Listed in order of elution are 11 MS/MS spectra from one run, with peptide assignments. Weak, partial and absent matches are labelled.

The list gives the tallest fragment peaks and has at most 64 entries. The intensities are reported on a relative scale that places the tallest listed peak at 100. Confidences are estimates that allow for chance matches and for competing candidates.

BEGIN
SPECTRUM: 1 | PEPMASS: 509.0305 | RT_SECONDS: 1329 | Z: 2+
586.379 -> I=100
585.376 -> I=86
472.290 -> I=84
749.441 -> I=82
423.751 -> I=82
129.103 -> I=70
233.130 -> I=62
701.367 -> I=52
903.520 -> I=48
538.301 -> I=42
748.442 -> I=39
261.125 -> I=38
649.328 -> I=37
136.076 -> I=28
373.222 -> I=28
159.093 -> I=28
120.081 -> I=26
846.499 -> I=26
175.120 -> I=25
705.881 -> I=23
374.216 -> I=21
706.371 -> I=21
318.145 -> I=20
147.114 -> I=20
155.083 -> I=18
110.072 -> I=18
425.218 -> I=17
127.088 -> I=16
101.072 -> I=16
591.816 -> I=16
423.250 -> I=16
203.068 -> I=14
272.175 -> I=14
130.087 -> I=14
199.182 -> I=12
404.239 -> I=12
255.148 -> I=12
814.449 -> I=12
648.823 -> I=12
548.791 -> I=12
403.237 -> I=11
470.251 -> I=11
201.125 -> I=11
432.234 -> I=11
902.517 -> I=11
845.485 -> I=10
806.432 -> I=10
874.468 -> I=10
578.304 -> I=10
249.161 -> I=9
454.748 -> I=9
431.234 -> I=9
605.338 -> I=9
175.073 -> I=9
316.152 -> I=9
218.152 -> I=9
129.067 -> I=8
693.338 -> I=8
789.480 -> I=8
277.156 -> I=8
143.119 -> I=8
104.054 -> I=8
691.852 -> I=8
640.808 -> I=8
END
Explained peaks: no ion series assigned
Putative IDs: no reliable match

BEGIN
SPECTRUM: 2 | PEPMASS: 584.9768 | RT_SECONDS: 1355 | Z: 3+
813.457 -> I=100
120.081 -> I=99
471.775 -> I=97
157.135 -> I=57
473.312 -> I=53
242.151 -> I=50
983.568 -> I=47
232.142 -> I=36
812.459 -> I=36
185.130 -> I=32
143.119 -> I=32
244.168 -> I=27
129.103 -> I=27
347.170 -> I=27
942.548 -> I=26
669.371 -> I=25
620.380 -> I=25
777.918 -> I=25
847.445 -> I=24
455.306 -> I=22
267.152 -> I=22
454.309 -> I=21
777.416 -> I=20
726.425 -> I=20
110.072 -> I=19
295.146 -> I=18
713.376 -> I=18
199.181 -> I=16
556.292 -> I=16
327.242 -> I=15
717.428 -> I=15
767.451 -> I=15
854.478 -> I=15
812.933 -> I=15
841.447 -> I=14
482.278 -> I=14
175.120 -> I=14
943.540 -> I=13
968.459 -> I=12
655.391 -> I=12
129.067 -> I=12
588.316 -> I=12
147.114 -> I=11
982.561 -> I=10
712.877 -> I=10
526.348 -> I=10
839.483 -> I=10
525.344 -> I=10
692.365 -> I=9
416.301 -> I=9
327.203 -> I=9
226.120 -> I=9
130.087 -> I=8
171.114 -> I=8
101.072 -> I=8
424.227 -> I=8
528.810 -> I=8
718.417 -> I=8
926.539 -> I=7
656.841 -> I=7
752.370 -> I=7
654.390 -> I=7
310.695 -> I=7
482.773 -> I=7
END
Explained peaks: no ion series assigned
Putative IDs: unknown

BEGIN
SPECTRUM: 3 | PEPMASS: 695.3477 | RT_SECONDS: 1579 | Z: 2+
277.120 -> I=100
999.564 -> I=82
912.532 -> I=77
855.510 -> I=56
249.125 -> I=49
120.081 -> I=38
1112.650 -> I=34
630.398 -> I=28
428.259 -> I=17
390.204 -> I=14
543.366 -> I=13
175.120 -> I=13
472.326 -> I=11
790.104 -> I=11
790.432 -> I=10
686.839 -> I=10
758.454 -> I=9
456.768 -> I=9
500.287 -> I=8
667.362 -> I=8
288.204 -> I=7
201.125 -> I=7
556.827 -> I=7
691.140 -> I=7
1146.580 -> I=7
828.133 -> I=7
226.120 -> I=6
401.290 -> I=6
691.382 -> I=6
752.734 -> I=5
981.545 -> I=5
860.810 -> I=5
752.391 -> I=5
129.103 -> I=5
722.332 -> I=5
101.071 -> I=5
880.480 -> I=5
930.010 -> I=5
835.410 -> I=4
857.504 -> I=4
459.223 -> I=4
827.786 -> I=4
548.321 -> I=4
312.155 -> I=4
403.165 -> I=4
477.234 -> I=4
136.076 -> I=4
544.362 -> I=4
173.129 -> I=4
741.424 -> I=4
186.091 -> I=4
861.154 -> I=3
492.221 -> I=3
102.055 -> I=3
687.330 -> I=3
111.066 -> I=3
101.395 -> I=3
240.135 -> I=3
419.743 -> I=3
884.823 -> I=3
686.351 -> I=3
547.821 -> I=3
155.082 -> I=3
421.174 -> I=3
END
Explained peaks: no ion series assigned
Putative IDs: unassigned
Some peaks fit a peptide that may have been co-isolated: FELSGPQSAAIIR (2+, m/z 694.89): 175.120 = y1 | 277.120 = b2 | 288.204 = y2 | 390.204 = b3 | 401.290 = y3 | 472.326 = y4 | 477.234 = b4 | 630.398 = y6 | 758.454 = y7 | 855.510 = y8 | 912.532 = y9 | 999.564 = y10

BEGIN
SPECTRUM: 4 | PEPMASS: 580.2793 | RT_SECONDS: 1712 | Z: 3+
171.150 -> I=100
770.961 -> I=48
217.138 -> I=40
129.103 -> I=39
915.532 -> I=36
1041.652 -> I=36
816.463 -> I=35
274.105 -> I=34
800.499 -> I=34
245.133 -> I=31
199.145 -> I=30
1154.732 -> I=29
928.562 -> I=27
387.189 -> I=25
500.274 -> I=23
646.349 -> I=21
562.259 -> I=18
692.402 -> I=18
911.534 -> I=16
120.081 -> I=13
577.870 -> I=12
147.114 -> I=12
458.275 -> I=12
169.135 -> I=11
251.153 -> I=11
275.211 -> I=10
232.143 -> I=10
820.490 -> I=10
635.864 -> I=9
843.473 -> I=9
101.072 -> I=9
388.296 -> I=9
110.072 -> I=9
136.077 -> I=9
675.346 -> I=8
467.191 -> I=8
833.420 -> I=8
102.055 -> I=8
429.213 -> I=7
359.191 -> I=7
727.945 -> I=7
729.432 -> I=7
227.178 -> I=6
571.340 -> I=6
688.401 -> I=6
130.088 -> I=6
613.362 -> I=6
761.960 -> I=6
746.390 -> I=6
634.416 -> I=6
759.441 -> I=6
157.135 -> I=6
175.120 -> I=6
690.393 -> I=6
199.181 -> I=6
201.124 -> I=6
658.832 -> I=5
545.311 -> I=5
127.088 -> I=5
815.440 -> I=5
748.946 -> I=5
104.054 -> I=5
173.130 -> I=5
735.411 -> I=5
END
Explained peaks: 562.259 = y5 | 120.081 = immonium F | 232.143 = y2 | 101.072 = immonium Q | 675.346 = y6 | 833.420 = y8 | 102.055 = immonium E | 746.390 = y7 | 175.120 = y1 | 104.054 = immonium M
Putative IDs:
- AMEFAGEGISALSQDGR: high, 85%
Modified residues: none | Formula: C72H115N21O27S | Explained intensity: 9% | Source protein: 3-isopropylmalate dehydratase large subunit (leuC, A0A8S0XXE3)
Further peaks fit a co-eluting peptide: VVSGEILLQGQNLLKK (3+, m/z 580.36): 147.114 = y1 | 199.145 = b2 | 275.211 = y2 | 388.296 = y3 | 928.562 = y8 | 1041.652 = y9 | 1154.732 = y10

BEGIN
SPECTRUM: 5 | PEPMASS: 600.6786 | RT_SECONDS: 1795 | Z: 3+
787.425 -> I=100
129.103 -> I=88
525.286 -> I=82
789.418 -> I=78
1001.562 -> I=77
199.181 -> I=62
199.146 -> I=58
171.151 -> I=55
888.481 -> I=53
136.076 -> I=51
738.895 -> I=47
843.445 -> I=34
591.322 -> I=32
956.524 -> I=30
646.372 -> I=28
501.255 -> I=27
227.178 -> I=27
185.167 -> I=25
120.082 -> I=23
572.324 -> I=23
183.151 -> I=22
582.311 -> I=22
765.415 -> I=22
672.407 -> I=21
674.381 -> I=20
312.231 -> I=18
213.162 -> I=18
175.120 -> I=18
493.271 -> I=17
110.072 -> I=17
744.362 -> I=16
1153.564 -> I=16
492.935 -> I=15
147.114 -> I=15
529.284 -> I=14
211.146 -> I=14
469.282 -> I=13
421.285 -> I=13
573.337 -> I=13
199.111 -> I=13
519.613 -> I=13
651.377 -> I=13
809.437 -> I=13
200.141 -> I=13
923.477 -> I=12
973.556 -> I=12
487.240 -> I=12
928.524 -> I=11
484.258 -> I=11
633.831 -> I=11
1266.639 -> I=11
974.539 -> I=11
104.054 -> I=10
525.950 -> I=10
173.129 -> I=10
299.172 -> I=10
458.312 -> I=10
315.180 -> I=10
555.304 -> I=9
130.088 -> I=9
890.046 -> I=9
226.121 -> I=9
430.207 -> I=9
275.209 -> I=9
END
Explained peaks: no ion series assigned
Putative IDs: no peptide assigned
Some peaks fit a peptide that may have been co-isolated: VVLVDTDIGLR (2+, m/z 600.36): 175.120 = y1 | 199.146 = b2 | 312.231 = b3 | 458.312 = y4 | 573.337 = y5 | 674.381 = y6 | 888.481 = y8 | 1001.562 = y9

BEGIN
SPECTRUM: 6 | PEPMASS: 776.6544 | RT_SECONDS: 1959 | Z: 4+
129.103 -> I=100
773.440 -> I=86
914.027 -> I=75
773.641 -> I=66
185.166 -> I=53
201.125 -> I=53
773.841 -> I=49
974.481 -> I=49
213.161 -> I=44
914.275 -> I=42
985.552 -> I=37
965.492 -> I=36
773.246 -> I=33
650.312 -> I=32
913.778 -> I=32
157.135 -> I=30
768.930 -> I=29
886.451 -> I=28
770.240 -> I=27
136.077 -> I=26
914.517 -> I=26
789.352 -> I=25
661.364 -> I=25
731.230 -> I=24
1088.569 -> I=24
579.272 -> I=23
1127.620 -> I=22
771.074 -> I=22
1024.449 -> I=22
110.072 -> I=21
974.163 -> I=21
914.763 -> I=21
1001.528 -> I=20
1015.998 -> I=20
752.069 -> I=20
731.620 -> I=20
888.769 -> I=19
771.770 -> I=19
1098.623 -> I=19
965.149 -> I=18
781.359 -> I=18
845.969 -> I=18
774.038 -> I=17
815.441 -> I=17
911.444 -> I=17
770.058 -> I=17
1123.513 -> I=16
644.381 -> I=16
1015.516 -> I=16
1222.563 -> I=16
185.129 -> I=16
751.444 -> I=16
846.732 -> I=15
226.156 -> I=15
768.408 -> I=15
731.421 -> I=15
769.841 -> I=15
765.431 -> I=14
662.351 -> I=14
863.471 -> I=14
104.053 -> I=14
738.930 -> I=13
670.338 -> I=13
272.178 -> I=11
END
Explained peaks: no ion series assigned
Putative IDs: no confident match

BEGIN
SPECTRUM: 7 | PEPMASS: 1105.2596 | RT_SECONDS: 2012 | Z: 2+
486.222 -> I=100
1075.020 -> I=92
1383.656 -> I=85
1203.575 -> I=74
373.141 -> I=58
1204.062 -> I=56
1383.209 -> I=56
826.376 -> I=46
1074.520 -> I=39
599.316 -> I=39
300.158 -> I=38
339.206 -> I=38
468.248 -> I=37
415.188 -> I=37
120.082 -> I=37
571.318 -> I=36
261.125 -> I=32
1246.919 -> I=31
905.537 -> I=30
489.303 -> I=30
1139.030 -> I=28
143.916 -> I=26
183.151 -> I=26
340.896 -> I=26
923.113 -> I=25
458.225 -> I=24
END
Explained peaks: no ion series assigned
Putative IDs: no reliable match

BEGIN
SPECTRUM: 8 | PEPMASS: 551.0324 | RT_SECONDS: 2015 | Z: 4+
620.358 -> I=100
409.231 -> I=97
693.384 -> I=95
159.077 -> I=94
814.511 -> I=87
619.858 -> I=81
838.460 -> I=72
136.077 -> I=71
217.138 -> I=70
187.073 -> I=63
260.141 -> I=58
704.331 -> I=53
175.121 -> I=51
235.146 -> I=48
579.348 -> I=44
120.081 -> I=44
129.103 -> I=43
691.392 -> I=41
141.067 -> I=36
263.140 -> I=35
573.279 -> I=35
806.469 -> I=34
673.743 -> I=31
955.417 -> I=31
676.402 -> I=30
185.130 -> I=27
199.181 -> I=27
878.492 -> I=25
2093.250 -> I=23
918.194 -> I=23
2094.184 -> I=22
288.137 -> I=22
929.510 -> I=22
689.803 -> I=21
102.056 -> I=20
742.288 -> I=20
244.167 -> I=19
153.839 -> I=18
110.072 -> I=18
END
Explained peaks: 409.231 = y3 | 693.384 = y6 | 159.077 = a2 | 187.073 = b2 | 175.121 = y1 | 806.469 = y7 | 102.056 = immonium E | 110.072 = immonium H
Putative IDs:
- GESDSDAHELVLAALNGLPHR: high, 90%
Modified residues: none | Formula: C93H149N29O33 | Explained intensity: 27% | Source protein: Uncharacterized protein (DEACI_0353, A0A8S0W4J8)

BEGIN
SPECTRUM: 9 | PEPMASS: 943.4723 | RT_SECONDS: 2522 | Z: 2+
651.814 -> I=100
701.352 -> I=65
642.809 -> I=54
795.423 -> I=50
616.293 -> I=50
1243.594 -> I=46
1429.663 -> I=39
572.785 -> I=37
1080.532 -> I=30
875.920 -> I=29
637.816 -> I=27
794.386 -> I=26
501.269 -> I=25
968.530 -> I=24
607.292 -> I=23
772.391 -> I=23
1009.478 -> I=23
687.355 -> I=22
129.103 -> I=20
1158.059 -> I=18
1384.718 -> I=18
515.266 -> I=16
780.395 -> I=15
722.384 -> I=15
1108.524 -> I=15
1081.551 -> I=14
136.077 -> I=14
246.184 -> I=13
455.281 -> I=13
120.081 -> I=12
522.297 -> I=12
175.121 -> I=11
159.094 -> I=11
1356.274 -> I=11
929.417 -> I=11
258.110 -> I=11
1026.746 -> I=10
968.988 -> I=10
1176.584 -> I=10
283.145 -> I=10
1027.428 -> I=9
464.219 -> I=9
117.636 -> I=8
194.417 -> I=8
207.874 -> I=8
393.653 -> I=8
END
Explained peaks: no ion series assigned
Putative IDs: unknown

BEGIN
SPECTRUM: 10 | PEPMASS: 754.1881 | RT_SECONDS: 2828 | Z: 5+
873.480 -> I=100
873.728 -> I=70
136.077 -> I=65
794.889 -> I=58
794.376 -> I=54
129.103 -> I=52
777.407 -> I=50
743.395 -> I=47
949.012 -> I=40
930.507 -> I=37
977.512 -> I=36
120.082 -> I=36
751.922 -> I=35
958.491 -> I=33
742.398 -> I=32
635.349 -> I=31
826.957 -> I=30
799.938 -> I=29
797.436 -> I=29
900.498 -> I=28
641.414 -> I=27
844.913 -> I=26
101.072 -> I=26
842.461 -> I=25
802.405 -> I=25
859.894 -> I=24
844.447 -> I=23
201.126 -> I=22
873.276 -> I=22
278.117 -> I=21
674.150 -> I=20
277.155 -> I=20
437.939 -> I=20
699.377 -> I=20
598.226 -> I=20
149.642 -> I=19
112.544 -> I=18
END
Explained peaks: no ion series assigned
Putative IDs: unassigned

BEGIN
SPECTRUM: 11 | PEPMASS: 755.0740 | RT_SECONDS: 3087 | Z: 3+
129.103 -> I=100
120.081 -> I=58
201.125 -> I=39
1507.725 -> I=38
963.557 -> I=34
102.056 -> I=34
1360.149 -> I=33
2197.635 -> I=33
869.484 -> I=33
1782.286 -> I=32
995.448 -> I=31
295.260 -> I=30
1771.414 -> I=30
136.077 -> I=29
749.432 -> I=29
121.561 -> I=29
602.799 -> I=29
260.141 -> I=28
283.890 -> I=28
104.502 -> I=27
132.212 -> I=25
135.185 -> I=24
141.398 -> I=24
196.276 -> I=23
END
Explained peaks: no ion series assigned
Putative IDs: not identified

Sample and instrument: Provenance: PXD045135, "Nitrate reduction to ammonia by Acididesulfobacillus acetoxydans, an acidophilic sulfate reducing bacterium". Taxon: Acididesulfobacillus acetoxydans. The sample: strain: DSM 29876; material: cells; medium: anoxic basal medium with glycerol and yeast extract; time: mid-exponential phase; treatment: nitrate as electron acceptor (20 mM nitrate). Digestion was done with trypsin. Instrument: Orbitrap Exploris 480 (fragmentation by HCD).